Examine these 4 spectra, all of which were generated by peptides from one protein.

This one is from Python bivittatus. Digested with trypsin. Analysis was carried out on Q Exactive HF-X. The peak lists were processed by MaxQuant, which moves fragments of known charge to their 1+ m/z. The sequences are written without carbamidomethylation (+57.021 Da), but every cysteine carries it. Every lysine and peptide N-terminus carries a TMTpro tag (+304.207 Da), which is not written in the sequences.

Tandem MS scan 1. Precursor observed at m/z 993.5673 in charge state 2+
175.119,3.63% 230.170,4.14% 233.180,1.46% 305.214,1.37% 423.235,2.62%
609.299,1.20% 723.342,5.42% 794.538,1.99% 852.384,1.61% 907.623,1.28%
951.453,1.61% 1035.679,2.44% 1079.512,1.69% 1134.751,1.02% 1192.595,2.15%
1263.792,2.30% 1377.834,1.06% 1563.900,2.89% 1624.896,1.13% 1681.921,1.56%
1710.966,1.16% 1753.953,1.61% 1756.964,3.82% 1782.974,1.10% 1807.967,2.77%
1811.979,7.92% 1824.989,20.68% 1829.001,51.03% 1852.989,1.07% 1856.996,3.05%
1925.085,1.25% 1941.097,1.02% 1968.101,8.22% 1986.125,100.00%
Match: GKLQVENGEFTR
Conf.: 99%
Matched peaks:
y1+ +R 175.119
y3+ +FT 423.235
y5+ +GE 609.299
y6+ +N 723.342
y7+ +E 852.384
y8+ +V 951.453
y9+ +Q 1079.512
y10+ +L 1192.595
y11+ +K 1624.896
b2+ +GK 794.538
b3+ +L 907.623
b4+ +Q 1035.679
b5+ +V 1134.751
b6+ +E 1263.792
b7+ +N 1377.834
b9+ +GE 1563.900
b10+ +F 1710.966
p+ 1986.125
tag ion 305.214

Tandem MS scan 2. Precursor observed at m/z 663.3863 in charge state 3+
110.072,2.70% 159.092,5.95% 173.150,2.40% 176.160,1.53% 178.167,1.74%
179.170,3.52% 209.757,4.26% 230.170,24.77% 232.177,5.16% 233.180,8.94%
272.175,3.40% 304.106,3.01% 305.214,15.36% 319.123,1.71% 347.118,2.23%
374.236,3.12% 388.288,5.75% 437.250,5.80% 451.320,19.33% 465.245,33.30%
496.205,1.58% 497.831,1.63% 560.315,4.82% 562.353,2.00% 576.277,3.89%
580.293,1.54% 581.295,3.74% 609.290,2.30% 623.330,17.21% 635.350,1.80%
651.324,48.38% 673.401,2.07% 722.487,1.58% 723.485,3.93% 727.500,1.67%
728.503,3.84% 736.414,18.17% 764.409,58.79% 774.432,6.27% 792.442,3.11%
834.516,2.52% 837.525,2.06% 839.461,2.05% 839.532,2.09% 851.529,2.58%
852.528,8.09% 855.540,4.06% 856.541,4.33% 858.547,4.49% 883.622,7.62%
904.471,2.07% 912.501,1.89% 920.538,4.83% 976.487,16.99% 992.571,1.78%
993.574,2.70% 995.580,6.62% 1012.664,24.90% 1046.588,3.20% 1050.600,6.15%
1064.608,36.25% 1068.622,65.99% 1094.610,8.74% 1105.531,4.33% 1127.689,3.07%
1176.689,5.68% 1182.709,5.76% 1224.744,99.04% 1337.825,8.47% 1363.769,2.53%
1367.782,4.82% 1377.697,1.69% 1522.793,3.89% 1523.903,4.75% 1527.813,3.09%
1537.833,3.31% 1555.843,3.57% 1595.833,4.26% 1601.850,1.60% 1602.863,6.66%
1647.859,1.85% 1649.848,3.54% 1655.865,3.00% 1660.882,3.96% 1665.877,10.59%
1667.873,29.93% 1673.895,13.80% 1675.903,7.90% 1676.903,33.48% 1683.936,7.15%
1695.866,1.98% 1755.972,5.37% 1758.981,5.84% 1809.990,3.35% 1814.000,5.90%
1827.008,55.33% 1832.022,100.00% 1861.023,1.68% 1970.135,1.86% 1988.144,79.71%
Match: CWIPDEKK
Conf.: 99%
Matched peaks:
y1+ +K 451.320
y2+ +K 883.622
y3+ +E 1012.664
y4+ +D 1127.689
y5+ +P 1224.744
y6+ +I 1337.825
y7+ +W 1523.903
b1+ +C 465.245
b2+ +W 651.324
b3+ +I 764.409
b5+ +PD 976.487
b6+ +E 1105.531
b7+ +K 1537.833
y3-H2O++ 497.831
a1+ 437.250
a2+ 623.330
a3+ 736.414
p+ 1988.144
internal PDEK 774.432
immonium W 159.092
tag ion 305.214

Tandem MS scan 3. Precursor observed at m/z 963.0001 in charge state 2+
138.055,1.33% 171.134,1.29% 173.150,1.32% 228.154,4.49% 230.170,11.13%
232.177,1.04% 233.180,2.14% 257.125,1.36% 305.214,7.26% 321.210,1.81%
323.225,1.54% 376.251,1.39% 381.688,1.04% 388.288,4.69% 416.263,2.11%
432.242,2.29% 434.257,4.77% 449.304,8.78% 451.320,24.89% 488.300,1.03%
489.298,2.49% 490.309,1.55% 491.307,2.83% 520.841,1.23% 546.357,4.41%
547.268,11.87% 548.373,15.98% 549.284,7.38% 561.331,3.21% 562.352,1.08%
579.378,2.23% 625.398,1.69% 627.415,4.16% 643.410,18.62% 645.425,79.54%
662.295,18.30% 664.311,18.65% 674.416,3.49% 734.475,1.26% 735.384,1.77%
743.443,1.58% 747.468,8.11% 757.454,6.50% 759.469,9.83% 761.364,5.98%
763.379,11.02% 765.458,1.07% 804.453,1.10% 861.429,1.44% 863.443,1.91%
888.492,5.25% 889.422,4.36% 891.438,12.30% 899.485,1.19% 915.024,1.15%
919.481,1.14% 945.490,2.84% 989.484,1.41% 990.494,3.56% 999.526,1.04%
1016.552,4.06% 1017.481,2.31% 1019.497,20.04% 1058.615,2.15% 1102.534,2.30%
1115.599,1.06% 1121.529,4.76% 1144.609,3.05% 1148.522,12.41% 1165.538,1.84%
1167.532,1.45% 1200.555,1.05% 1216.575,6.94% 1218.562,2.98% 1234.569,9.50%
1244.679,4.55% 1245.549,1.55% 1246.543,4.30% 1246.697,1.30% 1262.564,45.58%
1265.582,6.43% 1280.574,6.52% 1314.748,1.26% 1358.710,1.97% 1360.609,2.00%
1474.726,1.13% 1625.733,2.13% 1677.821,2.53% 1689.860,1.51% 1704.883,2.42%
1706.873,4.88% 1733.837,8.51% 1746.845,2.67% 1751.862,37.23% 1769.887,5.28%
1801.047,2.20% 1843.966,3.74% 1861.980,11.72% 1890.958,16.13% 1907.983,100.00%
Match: EDDVQQM[Oxidation]NPPK
Conf.: 99%
Matched peaks:
y1+ +K 451.320
y2+ +P 548.373
y3+ +P 645.425
y4+ +N 759.469
b1+ +E 434.257
b2+ +D 549.284
b3+ +D 664.311
b4+ +V 763.379
b5+ +Q 891.438
b6+ +Q 1019.497
b8+ +M[Oxidation]N 1280.574
y3-H2O+ 627.415
y9-H2O+ 1358.710
y10-NH3+ 1474.726
b7-CH4SO+ 1102.534
b7-H2O+ 1148.522
b8-CH4SO+ 1216.575
b8-H2O+ 1262.564
b9-NH3+ 1360.609
a4+ 735.384
a5+ 863.443
tag ion 305.214

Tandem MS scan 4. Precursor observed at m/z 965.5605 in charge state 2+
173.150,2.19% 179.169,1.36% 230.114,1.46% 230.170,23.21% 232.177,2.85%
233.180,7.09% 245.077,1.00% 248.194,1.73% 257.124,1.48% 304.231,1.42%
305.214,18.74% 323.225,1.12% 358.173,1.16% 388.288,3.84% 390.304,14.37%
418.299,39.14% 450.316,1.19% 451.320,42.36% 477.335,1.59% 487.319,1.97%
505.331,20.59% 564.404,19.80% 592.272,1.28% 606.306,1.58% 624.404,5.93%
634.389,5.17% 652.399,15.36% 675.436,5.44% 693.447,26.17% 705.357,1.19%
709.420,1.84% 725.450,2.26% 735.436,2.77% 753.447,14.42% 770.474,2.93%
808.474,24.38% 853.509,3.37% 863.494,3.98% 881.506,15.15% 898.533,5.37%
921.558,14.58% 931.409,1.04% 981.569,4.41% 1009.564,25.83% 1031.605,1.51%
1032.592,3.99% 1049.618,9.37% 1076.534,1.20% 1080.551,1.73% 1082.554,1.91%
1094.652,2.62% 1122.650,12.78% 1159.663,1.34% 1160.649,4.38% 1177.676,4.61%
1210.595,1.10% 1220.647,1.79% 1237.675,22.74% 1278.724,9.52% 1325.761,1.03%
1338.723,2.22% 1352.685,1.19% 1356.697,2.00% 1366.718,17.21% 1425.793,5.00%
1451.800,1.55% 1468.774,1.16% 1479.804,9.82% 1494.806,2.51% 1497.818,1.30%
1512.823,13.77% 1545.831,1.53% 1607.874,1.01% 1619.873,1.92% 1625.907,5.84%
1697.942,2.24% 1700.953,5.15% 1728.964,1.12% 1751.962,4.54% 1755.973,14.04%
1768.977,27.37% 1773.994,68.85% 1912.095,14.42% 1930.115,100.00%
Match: LSFTQQIDELK
Conf.: 99%
Matched peaks:
y1+ +K 451.320
y2+ +L 564.404
y3+ +E 693.447
y4+ +D 808.474
y5+ +I 921.558
y6+ +Q 1049.618
y7+ +Q 1177.676
y8+ +T 1278.724
y9+ +F 1425.793
y10+ +S 1512.823
b1+ +L 418.299
b2+ +S 505.331
b3+ +F 652.399
b4+ +T 753.447
b5+ +Q 881.506
b6+ +Q 1009.564
b7+ +I 1122.650
b8+ +D 1237.675
b9+ +E 1366.718
b10+ +L 1479.804
y3-H2O+ 675.436
y6-H2O+ 1031.605
y6-NH3+ 1032.592
y7-H2O+ 1159.663
y7-NH3+ 1160.649
y10-H2O+ 1494.806
b2-H2O+ 487.319
b3-H2O+ 634.389
b4-H2O+ 735.436
b5-H2O+ 863.494
b8-NH3+ 1220.647
a1+ 390.304
a2+ 477.335
a3+ 624.404
a4+ 725.450
a5+ 853.509
a6+ 981.569
a7+ 1094.652
a9+ 1338.723
a10+ 1451.800
p+ 1930.115
internal TQ 230.114
internal DE 245.077
internal QQ 257.124
internal TQQ 358.173
tag ion 305.214

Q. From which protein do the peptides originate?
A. Myosin heavy chain, cardiac muscle isoform isoform X3 (LOC103050634, A0A9F2QWV4).